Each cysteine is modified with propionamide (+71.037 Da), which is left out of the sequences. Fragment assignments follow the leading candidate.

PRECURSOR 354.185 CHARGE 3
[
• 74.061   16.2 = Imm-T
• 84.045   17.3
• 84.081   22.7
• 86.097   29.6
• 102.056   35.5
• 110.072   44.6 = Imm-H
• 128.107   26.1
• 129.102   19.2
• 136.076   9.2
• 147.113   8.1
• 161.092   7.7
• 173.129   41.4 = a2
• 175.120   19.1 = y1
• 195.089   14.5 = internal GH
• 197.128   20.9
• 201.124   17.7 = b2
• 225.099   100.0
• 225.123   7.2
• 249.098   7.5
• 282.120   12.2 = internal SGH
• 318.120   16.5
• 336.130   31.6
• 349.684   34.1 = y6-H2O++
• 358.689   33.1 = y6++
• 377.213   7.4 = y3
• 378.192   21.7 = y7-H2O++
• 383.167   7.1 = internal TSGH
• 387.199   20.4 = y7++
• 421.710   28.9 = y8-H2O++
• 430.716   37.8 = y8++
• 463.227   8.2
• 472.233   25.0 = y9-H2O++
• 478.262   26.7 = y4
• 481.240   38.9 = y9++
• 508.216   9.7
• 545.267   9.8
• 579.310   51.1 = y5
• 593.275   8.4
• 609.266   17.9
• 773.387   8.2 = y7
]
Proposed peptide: VTSGHTTTTR (99%)
Chemical formula: C42H73N15O17; Calculated monoisotopic mass: 1059.5309 Da; Bond coverage: 8 of 9; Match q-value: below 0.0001; Source protein: Fibrinogen alpha chain (FGA, P02672); Position in protein: 443-452; Observed mass: 1059.533 Da

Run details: organism=Bos taurus. Experimental condition: strain: German Holstein; material: kidney cortex and medulla; medium: total mixed ration, 15% crude protein. Protease for the digest: trypsin. For these measurements the instrument was Q Exactive HF.